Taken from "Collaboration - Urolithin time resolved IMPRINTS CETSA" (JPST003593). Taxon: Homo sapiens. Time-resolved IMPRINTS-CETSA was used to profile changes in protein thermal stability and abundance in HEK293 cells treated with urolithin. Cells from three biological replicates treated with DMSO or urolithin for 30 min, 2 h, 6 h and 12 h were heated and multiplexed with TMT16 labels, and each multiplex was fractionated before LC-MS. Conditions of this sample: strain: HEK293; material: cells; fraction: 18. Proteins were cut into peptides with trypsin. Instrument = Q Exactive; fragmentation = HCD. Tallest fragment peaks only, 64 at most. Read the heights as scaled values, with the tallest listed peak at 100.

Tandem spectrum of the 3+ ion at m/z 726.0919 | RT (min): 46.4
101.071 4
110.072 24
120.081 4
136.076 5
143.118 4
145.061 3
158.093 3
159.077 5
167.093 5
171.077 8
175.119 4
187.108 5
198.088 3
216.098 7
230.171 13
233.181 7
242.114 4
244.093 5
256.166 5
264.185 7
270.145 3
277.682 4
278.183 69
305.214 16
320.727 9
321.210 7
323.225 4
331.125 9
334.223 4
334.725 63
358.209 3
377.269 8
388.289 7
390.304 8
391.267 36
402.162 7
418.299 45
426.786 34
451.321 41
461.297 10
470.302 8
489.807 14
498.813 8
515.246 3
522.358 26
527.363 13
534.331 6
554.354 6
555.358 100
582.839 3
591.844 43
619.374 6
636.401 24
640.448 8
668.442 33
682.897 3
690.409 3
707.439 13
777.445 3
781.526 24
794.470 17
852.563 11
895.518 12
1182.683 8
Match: (tmtpro)-LHILASGADVTSANAK(tmtpro) (confidence 99%)
Modifications: a TMTpro tag on the N-terminus and a TMTpro tag on K16; Elemental formula: C83[13C]14H164N22[15N]4O29; Error: +1.4 ppm; Bonds covered: 15 of 15; Source protein: Bromodomain adjacent to zinc finger domain protein 1A (BAZ1A, Q9NRL2); Neutral mass: 2175.254 Da; Order not fixed by the main ion series: none
Assignments:
451.321	y1
522.358	y2
636.401	y3
707.439	y4
794.470	y5
895.518	y6
418.299	b1
555.358	b2
278.183	b2++
668.442	b3
334.725	b3++
781.526	b4
391.267	b4++
852.563	b5
426.786	b5++
470.302	b6++
498.813	b7++
534.331	b8++
1182.683	b9
591.844	b9++
619.374	y3-NH3
690.409	y4-NH3
777.445	y5-NH3
461.297	b6-H2O++
489.807	b7-H2O++
582.839	b9-H2O++
682.897	b11-H2O++
390.304	a1
527.363	a2
640.448	a3
145.061	int. SG
159.077	int. AS
198.088	int. ASG-H2O
216.098	int. ASG
244.093	int. GAD
331.125	int. SGAD
110.072	H immonium
305.214	cleaved tag